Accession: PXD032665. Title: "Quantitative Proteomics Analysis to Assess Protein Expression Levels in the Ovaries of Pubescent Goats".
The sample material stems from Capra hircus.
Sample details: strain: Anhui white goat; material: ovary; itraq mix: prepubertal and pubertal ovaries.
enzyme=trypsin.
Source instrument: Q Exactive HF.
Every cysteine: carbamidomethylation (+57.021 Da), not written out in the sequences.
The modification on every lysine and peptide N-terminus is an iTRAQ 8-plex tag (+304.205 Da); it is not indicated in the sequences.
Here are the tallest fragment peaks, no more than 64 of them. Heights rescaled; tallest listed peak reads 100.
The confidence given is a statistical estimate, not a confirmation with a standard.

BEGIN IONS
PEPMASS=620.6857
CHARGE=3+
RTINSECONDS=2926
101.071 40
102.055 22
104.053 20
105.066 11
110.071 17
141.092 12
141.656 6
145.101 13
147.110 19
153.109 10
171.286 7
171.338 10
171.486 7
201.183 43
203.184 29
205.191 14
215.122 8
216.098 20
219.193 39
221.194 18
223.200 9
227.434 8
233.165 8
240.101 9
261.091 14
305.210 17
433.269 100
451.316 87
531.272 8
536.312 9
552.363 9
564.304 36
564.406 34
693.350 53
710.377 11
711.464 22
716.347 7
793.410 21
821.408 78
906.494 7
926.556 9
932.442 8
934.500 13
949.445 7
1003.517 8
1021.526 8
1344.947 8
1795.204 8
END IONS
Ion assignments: y(1) +K 451.316, y(2) +L 564.406, y(3) +F 711.464, y(5) +SQ 926.556, b(1) +Q 433.269, b(2) +M 564.304, b(3) +E 693.350, b(4) +Q 821.408, b(5) +I 934.500, b(6) +S 1021.526, b(6)-H2O 1003.517, a(2) 536.312, a(4) 793.410, a(5) 906.494, int. SQ 216.098, int. ME 261.091, imm. Q 101.071, imm. E 102.055, imm. M 104.053, whole tag 305.210
Proposed peptide: QMEQISQFLK
Conf.: high
Other possibilities: nothing close
Mods: only the fixed ones
Calculated mass: 1859.0436 Da
Error: -4.5 ppm
Intensity explained: 63%
Backbone bonds with an ion: 9 of 9